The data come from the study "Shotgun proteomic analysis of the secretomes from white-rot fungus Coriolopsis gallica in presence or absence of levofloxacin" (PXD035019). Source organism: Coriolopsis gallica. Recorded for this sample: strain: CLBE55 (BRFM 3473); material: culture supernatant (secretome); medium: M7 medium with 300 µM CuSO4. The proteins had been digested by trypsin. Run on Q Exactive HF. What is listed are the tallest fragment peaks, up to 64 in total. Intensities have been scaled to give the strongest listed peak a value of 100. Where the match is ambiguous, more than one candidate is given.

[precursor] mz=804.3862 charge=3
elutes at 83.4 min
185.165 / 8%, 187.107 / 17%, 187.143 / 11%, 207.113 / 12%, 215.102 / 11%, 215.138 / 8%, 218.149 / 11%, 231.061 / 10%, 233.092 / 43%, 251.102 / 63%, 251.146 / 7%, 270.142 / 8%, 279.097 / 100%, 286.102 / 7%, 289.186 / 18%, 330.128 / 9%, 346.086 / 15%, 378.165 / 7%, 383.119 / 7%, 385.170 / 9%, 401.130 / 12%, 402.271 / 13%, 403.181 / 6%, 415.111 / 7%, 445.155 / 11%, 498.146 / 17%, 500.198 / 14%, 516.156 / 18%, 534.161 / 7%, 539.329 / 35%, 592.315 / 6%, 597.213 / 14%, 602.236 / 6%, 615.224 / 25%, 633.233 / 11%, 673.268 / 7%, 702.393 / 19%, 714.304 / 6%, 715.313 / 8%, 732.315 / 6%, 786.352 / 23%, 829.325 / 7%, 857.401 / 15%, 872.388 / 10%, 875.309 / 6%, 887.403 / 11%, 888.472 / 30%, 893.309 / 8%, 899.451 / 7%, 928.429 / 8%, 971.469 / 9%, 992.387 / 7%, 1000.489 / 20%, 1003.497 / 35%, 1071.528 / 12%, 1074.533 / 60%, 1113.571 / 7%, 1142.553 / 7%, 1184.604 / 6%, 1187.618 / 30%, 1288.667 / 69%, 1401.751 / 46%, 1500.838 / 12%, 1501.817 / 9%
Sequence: YDVDDDSTVITLADWYHLAAK, 99%
PTMs: none | Chemical formula: C109H159N25O37 | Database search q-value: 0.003 | From protein: laccase (lcc1, A0A1X9J0N4) | Location: 158-178 | Order taken from the database: Y1-D2, D4-V9, A20-K21
Fragment annotation:
279.097	b2
1288.667	y11
251.102	a2
1074.533	y9
1401.751	y12
539.329	y5
1003.497	y8
1187.618	y10
888.472	y7
702.393	y6
289.186	y3
187.107	int. DV-CO
346.086	int. DDD
402.271	y4
215.102	int. DV
218.149	y2
445.155	int. DVDD
187.143	int. IT-CO
231.061	int. DD
330.128	int. DVD
215.138	int. IT
893.309	b8-H2O
378.165	b3
992.387	b9-H2O
251.146	int. HL
403.181	int. DSTV
602.236	int. DWYH